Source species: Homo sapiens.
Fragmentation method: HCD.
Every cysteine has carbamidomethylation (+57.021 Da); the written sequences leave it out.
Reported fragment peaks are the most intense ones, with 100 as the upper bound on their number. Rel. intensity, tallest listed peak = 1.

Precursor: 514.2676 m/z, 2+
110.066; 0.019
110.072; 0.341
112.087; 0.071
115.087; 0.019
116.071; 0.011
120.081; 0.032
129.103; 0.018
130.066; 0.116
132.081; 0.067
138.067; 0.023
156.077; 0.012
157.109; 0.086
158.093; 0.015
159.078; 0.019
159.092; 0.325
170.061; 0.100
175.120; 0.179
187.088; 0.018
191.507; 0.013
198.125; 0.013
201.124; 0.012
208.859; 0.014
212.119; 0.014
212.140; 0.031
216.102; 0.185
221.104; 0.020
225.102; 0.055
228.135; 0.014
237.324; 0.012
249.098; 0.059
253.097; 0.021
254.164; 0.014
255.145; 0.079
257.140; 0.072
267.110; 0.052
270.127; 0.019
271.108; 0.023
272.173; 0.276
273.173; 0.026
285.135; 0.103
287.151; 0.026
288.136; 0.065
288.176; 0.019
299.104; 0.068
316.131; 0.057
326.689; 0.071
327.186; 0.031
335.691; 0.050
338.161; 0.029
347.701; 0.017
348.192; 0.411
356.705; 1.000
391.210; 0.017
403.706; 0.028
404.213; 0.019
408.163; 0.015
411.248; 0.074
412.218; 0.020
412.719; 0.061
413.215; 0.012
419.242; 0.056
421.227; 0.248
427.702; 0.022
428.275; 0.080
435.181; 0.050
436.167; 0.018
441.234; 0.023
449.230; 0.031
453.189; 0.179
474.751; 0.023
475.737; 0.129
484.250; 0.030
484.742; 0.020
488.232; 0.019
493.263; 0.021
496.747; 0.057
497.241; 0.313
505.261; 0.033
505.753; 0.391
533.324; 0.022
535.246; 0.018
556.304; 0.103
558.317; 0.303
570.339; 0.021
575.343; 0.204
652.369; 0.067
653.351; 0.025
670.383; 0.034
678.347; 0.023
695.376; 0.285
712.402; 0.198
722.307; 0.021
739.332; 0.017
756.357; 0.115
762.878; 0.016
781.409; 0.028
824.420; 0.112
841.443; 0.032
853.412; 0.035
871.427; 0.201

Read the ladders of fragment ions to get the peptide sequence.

The 2+ precursor ion, m/z 514.2676, has neutral mass 1026.521 Da.

y ladder, read from the C-terminal end, beginning with water plus a proton (19.018):
y1 175.120: +156.102 = R
y2 272.173: +97.053 = P
y3 428.275: +156.102 = R
y4 575.343: +147.068 = F
y5 712.402: +137.059 = H
y6 841.443: +129.041 = E
MH+ - last y ion: 186.08 = W

The b series is read from the N-terminus and starts from a proton (1.007):
b2 316.131: +315.124 = a gap that may be E + W (this step gives no order)
b3 453.189: +137.058 = H
b5 756.357: +303.168 = a gap that may be F + R (this step gives no order)
b6 853.412: +97.055 = P
The whole peptide (MH+ - H2O) lies 156.11 above the last b ion, matching R

Answer: the peptide is WEHFRPR, with calculated mass 1026.515 Da.

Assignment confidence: 0.99
Fragment annotation: [(356.705, "y5^2"), (348.192, "y5-NH3^2"), (505.753, "p-NH3^2"), (110.072, "H immonium"), (159.092, "W immonium"), (558.317, "y4-NH3"), (695.376, "y5-NH3"), (272.173, "y2"), (421.227, "y6^2"), (575.343, "y4"), (712.402, "y5"), (175.120, "y1"), (453.189, "b3"), (756.357, "b5"), (824.420, "y6-NH3"), (285.135, "int HF"), (157.109, "y1-H2O"), (428.275, "y3"), (255.145, "y2-NH3"), (411.248, "y3-NH3"), (257.140, "int HF-CO"), (112.087, "R-NH3 immonium"), (288.136, "a2"), (249.098, "int EH-H2O"), (316.131, "b2"), (267.110, "int EH"), (435.181, "b3-H2O"), (853.412, "b6"), (505.261, "p-H2O^2"), (841.443, "y6"), (120.081, "F immonium"), (441.234, "int HFR"), (412.218, "y6-H2O^2"), (288.176, "y4^2"), (739.332, "b5-NH3"), (158.093, "y1-NH3"), (254.164, "y2-H2O")]